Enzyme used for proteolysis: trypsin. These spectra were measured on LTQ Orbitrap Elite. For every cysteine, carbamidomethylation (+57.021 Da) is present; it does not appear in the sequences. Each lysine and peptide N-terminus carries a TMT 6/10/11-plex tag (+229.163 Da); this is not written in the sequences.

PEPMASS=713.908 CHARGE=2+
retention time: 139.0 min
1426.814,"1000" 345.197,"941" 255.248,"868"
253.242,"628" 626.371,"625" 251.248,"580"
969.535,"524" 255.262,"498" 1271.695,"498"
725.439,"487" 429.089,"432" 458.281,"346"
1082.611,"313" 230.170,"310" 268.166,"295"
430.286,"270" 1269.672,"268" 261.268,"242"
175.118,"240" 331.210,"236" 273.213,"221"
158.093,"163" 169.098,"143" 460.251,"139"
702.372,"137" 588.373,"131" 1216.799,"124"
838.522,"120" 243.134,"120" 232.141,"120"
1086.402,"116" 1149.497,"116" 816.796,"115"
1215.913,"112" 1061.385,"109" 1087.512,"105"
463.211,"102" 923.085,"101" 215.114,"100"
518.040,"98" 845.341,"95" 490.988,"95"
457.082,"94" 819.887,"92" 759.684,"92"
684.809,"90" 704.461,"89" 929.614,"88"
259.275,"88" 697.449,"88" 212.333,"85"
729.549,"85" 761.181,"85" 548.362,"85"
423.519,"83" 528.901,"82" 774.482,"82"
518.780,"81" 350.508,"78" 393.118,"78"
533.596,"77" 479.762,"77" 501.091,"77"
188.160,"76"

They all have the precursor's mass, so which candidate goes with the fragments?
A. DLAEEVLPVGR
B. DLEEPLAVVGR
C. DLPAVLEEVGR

C

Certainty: 99%
Marked peaks:
| m/z | ion |
|---|---|
| 158.093 | y1-NH3 |
| 175.118 | y1 |
| 215.114 | y2-NH3 |
| 230.170 | whole tag |
| 232.141 | y2 |
| 268.166 | int. PAV |
| 331.210 | y3 |
| 345.197 | b1 |
| 430.286 | a2 |
| 458.281 | b2 |
| 460.251 | y4 |
| 626.371 | b4 |
| 702.372 | y6 |
| 725.439 | b5 |
| 838.522 | b6 |
| 969.535 | y9 |
| 1082.611 | y10 |
| 1426.814 | prec |